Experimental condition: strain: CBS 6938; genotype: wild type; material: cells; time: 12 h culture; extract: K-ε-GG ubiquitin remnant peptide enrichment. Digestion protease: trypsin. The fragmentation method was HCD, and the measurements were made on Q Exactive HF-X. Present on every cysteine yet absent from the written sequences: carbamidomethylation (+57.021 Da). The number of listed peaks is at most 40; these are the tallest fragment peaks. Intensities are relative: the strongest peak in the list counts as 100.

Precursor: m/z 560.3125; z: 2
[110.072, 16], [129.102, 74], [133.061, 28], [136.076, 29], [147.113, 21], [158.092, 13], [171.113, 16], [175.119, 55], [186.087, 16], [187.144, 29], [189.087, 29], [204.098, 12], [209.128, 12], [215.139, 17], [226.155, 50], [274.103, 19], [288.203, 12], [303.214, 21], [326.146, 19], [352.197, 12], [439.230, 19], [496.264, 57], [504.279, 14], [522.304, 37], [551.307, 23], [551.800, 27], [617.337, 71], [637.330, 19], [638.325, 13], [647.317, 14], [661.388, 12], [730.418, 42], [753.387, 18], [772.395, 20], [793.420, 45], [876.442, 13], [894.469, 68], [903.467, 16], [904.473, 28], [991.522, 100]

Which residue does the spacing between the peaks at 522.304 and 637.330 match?
Peak-to-peak difference 115.026; matches aspartate (D), residue mass 115.027.

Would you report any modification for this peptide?
No reportable modification.

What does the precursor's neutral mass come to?
1118.610 Da, the result of (m/z minus 1.00728) times 2.

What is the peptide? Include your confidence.
KPTGVDLYAR [almost certain, 99%]

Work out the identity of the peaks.
136.076,imm. Y
158.092,y1-17
175.119,y1
209.128,b2-17
226.155,b2
496.264,y9^2
522.304,y4
551.307,prec-18^2
551.800,prec-17^2
637.330,y5
793.420,y7
894.469,y8
991.522,y9

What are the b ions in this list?
b2.

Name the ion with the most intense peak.
It is y9 at m/z 991.522: the last 9 residues (PTGVDLYAR), charge 1+.

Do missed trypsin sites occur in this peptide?
None.

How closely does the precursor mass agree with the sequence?
The calculated m/z comes out at 560.3115, for an error of +1.8 ppm.